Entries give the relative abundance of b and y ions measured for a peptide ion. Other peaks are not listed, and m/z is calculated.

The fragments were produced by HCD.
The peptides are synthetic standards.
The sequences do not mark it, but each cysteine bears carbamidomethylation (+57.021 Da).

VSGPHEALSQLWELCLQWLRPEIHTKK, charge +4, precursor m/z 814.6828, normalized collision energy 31
147.113 4 y1
187.108 3 b2
275.208 6 y2
376.255 8 y3
396.206 5 b8++
439.722 5 b9++
478.241 3 b5
503.751 17 b10++
504.801 6 y8++
513.314 6 y4
560.293 11 b11++
561.343 2 y9++
570.315 1 y13+++
607.283 7 b6
608.010 3 y14+++
626.398 5 y5
653.333 15 b12++
654.383 12 y10++
678.321 12 b7
713.051 5 y16+++
717.854 17 b13++
718.412 17 y11++
774.396 5 b14++
774.954 22 y12++
791.405 27 b8
852.494 9 y7
854.969 66 y13++
877.444 1 b22+++
878.437 15 b9
911.511 93 y14++
976.033 100 y15++
1006.495 53 b10
1069.072 79 y16++
1119.579 49 b11
1125.614 14 y17++
1289.702 1 y20++
1305.659 4 b12
1434.701 3 b13

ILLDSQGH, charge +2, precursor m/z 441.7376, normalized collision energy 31
156.077 48 y1
213.098 60 y2
227.175 43 b2
340.259 1 b3
341.157 9 y3
428.189 42 y4
543.216 48 y5
656.300 100 y6
769.384 30 y7

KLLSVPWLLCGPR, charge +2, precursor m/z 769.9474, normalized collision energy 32
175.119 2 y1
242.186 3 b2
355.270 5 b3
442.302 3 b4
489.224 2 y4
499.766 4 y8++
541.371 17 b5
602.308 2 y5
715.392 3 y6
901.471 4 y7
998.524 100 y8
1097.592 8 y9
1184.625 19 y10
1297.708 15 y11
1410.793 5 y12

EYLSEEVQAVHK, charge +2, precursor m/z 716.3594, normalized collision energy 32
147.113 11 y1
284.172 66 y2
293.113 100 b2
383.240 18 y3
405.727 2 y7++
406.197 11 b3
454.277 28 y4
470.248 4 y8++
493.229 4 b4
513.764 16 y9++
570.306 15 y10++
582.336 27 y5
622.272 2 b5
651.838 2 y11++
681.404 33 y6
751.314 2 b6
810.447 38 y7
850.383 1 b7
939.489 32 y8
1026.521 95 y9
1049.479 2 b9
1139.605 31 y10

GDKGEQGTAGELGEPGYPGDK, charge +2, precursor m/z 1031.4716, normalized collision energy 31
147.113 3 y1
262.140 6 y2
301.151 2 b3
319.161 7 y3
358.172 4 b4
416.214 100 y4
487.215 9 b5
579.277 6 y5
615.273 6 b6
636.299 4 y6
672.295 3 b7
733.352 58 y7
773.342 3 b8
844.380 6 b9
862.394 2 y8
901.401 2 b10
919.416 8 y9
945.447 4 y19++
1030.444 5 b11
1032.500 7 y10
1143.528 4 b12
1161.542 2 y11
1200.549 2 b13
1218.564 7 y12
1289.601 5 y13
1329.592 12 b14
1390.649 2 y14
1447.670 6 y15
1483.666 2 b16
1575.729 2 y16
1646.729 6 b17
1761.793 1 y18

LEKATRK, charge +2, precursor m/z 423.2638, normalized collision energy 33
147.113 20 y1
243.134 13 b2
302.200 33 y5++
366.722 16 y6++
404.262 16 y3
475.299 100 y4
603.394 92 y5
732.436 42 y6

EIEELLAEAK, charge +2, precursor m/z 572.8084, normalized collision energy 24
147.113 9 y1
218.150 29 y2
243.134 33 b2
322.703 3 y6++
347.193 30 y3
372.177 13 b3
418.230 91 y4
451.745 8 y8++
501.219 6 b4
508.287 2 y9++
531.314 98 y5
614.303 5 b5
644.398 65 y6
727.387 2 b6
773.440 58 y7
798.424 1 b7
902.483 100 y8
1015.567 1 y9

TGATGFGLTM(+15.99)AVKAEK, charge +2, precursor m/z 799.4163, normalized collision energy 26
147.113 21 y1
159.076 12 b2
230.114 24 b3
276.155 21 y2
331.161 22 b4
347.193 40 y3
388.183 15 b5
475.287 48 y4
535.251 22 b6
574.356 5 y5
592.273 4 b7
605.829 11 y11++
634.339 38 y12++
645.393 16 y6
684.863 81 y13++
705.357 18 b8
720.382 30 y14++
726.364 14 b15++
748.893 16 y15++
792.428 20 y7
893.476 59 y8
1006.560 22 y9
1063.582 100 y10
1123.545 16 b12
1210.650 26 y11
1251.640 5 b13
1267.672 43 y12
1322.677 6 b14
1368.719 6 y13
1451.720 5 b15